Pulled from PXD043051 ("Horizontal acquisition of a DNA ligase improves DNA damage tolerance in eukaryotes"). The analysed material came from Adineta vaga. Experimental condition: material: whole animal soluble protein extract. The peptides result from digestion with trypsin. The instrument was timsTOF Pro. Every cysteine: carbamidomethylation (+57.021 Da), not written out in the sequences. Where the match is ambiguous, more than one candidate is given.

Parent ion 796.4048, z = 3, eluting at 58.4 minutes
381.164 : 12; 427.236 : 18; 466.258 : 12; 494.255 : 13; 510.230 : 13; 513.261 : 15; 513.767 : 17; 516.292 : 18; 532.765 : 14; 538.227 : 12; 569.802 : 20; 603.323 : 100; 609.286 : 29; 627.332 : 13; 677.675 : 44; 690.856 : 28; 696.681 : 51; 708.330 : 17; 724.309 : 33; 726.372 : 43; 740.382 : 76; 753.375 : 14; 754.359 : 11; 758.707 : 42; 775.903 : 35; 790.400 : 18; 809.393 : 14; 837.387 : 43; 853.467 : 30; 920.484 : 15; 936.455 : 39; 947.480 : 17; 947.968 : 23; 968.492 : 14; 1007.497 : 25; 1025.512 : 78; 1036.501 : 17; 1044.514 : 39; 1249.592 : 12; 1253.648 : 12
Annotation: 516.29 y4 | 603.32 y5 +S | 740.38 y6 +H | 853.47 y7 +L | 427.24 y7++ | 968.49 y8 +D | 1025.51 y9 +G | 513.26 y9++ | 569.80 y10++ +L | 947.48 y18++ | 677.68 y19+++ +H | 1044.51 y20++ +G | 696.68 y20+++ | 758.71 y21+++ +W | 494.26 b4 | 1249.59 b12 | 936.46 b18++ | 1007.50 y9-H2O | 466.26 a4 | 790.40 precursor-H2O+++ | 513.77 y9++ isotope
Best candidate: IWGHNDIVAGAS[Formyl]LGDLHSNNLR
Reliability: 35%
Observed mass: 2386.193 Da